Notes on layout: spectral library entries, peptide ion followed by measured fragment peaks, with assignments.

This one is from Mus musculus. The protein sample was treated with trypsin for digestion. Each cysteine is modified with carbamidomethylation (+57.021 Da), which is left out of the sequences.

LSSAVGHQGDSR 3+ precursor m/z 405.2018
m/z:101.071, ab:17, id:immonium Q; m/z:102.055, ab:11; m/z:110.072, ab:75, id:immonium H; m/z:120.081, ab:12; m/z:129.102, ab:100;
m/z:130.086, ab:23; m/z:136.075, ab:20; m/z:138.066, ab:8; m/z:143.118, ab:11; m/z:147.113, ab:39;
m/z:155.117, ab:8; m/z:159.076, ab:11; m/z:166.061, ab:15; m/z:173.128, ab:23, id:a2; m/z:175.119, ab:45, id:y1;
m/z:185.165, ab:27; m/z:186.123, ab:8; m/z:201.122, ab:13, id:b2; m/z:220.136, ab:46; m/z:223.155, ab:14;
m/z:228.097, ab:9; m/z:230.149, ab:8; m/z:246.128, ab:7; m/z:248.161, ab:11; m/z:254.160, ab:7;
m/z:258.145, ab:9, id:int(SAV); m/z:262.151, ab:58, id:y2; m/z:276.160, ab:7; m/z:276.678, ab:8; m/z:305.692, ab:8;
m/z:323.182, ab:8; m/z:350.161, ab:14, id:y6^2+; m/z:370.208, ab:22; m/z:378.674, ab:15, id:y7^2+; m/z:390.197, ab:10;
m/z:428.205, ab:12, id:y8^2+; m/z:430.241, ab:28; m/z:434.201, ab:15, id:y4; m/z:467.261, ab:18; m/z:470.740, ab:26;
m/z:505.222, ab:11; m/z:507.239, ab:14, id:y10^2+; m/z:516.259, ab:7; m/z:517.280, ab:13; m/z:525.793, ab:45;
m/z:547.307, ab:14; m/z:550.757, ab:13, id:y11^2+; m/z:560.314, ab:21; m/z:562.253, ab:19, id:y5; m/z:580.349, ab:11;
m/z:581.252, ab:7; m/z:589.236, ab:14; m/z:598.273, ab:17; m/z:615.274, ab:9; m/z:616.252, ab:22;
m/z:617.263, ab:8; m/z:633.284, ab:8; m/z:658.339, ab:10; m/z:673.401, ab:11; m/z:699.315, ab:9, id:y6;
m/z:756.336, ab:35, id:y7; m/z:843.417, ab:10; m/z:855.405, ab:9, id:y8; m/z:940.470, ab:10
Chance of being right: 99%

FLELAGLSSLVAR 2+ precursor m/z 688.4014
m/z:101.071, ab:3, id:int(AG-CO); m/z:102.055, ab:4, id:immonium E; m/z:103.054, ab:2; m/z:110.072, ab:7; m/z:120.081, ab:63, id:immonium F;
m/z:129.066, ab:2, id:int(AG); m/z:129.102, ab:12; m/z:130.086, ab:3; m/z:133.043, ab:2; m/z:136.076, ab:14;
m/z:143.118, ab:3, id:int(GL-CO); m/z:147.112, ab:3; m/z:159.092, ab:5; m/z:171.113, ab:2, id:int(GL); m/z:173.129, ab:3, id:int(LS-CO);
m/z:175.119, ab:14, id:y1; m/z:185.129, ab:3, id:int(LA); m/z:197.128, ab:4; m/z:199.107, ab:2; m/z:201.123, ab:5, id:int(LS);
m/z:215.139, ab:11, id:int(LE-CO); m/z:219.112, ab:2; m/z:225.124, ab:2, id:int(LE-H2O); m/z:229.094, ab:3; m/z:233.165, ab:69, id:a2;
m/z:239.139, ab:2; m/z:242.149, ab:3, id:int(LAG); m/z:243.109, ab:2; m/z:243.134, ab:17, id:int(LE); m/z:246.156, ab:5, id:y2;
m/z:261.159, ab:52, id:b2; m/z:287.175, ab:3; m/z:296.159, ab:3, id:int(ELA-H2O); m/z:302.113, ab:2; m/z:314.171, ab:5, id:int(ELA);
m/z:332.196, ab:7; m/z:345.223, ab:4, id:y3; m/z:353.182, ab:4; m/z:356.218, ab:7, id:int(LEL); m/z:362.207, ab:2, id:a3;
m/z:390.202, ab:35, id:b3; m/z:416.217, ab:4; m/z:427.256, ab:3, id:int(LELA); m/z:433.240, ab:2; m/z:458.256, ab:2;
m/z:461.238, ab:5; m/z:475.290, ab:2, id:a4; m/z:503.286, ab:5, id:b4; m/z:529.303, ab:4; m/z:545.340, ab:11, id:y5;
m/z:546.336, ab:2; m/z:631.345, ab:2, id:b6; m/z:632.372, ab:38, id:y6; m/z:739.485, ab:4; m/z:745.456, ab:14, id:y7;
m/z:785.450, ab:2, id:y8-NH3; m/z:802.477, ab:100, id:y8; m/z:838.543, ab:2; m/z:873.514, ab:78, id:y9; m/z:986.600, ab:40, id:y10;
m/z:1035.580, ab:3; m/z:1097.633, ab:4, id:y11-H2O; m/z:1115.640, ab:41, id:y11; m/z:1228.729, ab:3, id:y12
Chance of being right: 99%

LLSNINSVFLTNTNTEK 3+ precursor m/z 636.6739
m/z:101.071, ab:5; m/z:102.055, ab:5, id:immonium E; m/z:110.072, ab:12; m/z:120.081, ab:100, id:immonium F; m/z:129.102, ab:27, id:y1-H2O;
m/z:130.086, ab:7, id:y1-NH3; m/z:136.076, ab:25; m/z:143.117, ab:6; m/z:147.113, ab:12, id:y1; m/z:159.091, ab:6;
m/z:173.128, ab:7, id:int(LS-CO); m/z:175.119, ab:11; m/z:186.123, ab:13; m/z:187.143, ab:7, id:int(LT-CO); m/z:199.180, ab:41, id:a2;
m/z:200.140, ab:7, id:int(NI-CO); m/z:201.122, ab:8, id:int(LS); m/z:202.082, ab:19, id:int(SN); m/z:215.139, ab:6, id:int(LT); m/z:216.098, ab:9, id:int(TN);
m/z:223.108, ab:9; m/z:227.175, ab:20, id:b2; m/z:228.134, ab:9, id:int(NI); m/z:233.164, ab:15, id:int(FL-CO); m/z:244.165, ab:6;
m/z:251.102, ab:5; m/z:261.160, ab:7, id:int(FL); m/z:276.166, ab:9; m/z:299.170, ab:7; m/z:315.166, ab:14, id:int(LSN);
m/z:362.702, ab:9; m/z:377.202, ab:8, id:y3; m/z:428.250, ab:9, id:b4; m/z:491.246, ab:12, id:y4; m/z:498.231, ab:5;
m/z:516.245, ab:5; m/z:541.336, ab:7, id:b5; m/z:543.354, ab:8; m/z:574.280, ab:5, id:y5-H2O; m/z:592.292, ab:21, id:y5;
m/z:593.303, ab:6; m/z:655.373, ab:5, id:b6; m/z:688.335, ab:6; m/z:689.314, ab:8, id:y6-NH3; m/z:699.433, ab:5;
m/z:700.384, ab:6; m/z:706.333, ab:28, id:y6; m/z:724.395, ab:10, id:b7-H2O; m/z:725.387, ab:11, id:b7-NH3; m/z:729.377, ab:8;
m/z:742.409, ab:9, id:b7; m/z:789.376, ab:8, id:y7-H2O; m/z:790.354, ab:9, id:y7-NH3; m/z:807.383, ab:59, id:y7; m/z:824.455, ab:6, id:b8-NH3;
m/z:841.467, ab:7; m/z:846.426, ab:6; m/z:862.497, ab:6; m/z:902.458, ab:6, id:y8-H2O; m/z:903.446, ab:7, id:y8-NH3;
m/z:920.469, ab:25, id:y8; m/z:993.505, ab:7; m/z:1049.521, ab:10, id:y9-H2O; m/z:1067.536, ab:35, id:y9
Chance of being right: 99%